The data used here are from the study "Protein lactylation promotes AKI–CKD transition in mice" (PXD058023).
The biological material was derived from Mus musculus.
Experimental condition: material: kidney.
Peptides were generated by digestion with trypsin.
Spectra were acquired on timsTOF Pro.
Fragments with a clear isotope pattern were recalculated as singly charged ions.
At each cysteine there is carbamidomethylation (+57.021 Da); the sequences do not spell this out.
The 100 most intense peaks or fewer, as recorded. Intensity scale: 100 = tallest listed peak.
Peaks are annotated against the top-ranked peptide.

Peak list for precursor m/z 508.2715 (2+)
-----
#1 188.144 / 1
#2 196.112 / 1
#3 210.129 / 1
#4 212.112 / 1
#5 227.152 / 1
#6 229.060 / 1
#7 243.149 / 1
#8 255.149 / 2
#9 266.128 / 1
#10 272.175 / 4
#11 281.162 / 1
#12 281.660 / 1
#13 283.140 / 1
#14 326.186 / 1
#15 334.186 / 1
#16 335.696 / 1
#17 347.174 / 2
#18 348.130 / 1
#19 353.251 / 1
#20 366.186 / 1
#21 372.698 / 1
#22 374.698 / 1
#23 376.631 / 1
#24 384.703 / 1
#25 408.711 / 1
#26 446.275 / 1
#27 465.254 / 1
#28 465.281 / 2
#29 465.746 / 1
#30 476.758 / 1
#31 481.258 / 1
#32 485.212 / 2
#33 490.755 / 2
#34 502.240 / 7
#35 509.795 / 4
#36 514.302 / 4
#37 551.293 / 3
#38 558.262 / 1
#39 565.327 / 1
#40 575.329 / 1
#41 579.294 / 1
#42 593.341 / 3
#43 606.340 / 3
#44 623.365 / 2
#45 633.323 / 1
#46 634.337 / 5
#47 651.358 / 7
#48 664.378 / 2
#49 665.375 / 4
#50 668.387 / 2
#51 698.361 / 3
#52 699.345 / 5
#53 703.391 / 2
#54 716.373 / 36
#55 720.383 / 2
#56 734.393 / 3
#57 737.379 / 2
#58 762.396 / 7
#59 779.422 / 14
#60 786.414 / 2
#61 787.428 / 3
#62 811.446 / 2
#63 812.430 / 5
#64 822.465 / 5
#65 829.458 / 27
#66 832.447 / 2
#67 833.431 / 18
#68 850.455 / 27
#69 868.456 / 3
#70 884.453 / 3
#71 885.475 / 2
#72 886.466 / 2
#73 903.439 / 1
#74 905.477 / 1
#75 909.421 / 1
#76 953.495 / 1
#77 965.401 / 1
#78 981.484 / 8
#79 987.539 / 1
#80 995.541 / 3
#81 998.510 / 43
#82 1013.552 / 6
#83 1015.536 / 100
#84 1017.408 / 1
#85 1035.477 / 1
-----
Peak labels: 502.240 y4, 716.373 y5, 829.458 y6, 514.302 b3, 651.358 b4, 326.186 b4++, 779.422 b5, 850.455 b6, 347.174 y3-H2O, 485.212 y4-NH3, 699.345 y5-NH3, 812.430 y6-NH3, 634.337 b4-NH3, 762.396 b5-NH3, 832.447 b6-H2O, 833.431 b6-NH3, 272.175 a2, 623.365 a4, 822.465 a6, 1015.536 precursor, 465.281 int(LK[+86.0368]H), 551.293 int(K[+86.0368]HQA), 593.341 int(LK[+86.0368]HQ)
Candidate: WLK[+86.0368]HQAF
Reliability: 90%
Elemental formula: C50H70N12O11; Backbone bonds with an ion: 6 of 6; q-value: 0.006; Species: Mus musculus; Observed mass: 1014.528 Da; Stretches of unproven order: none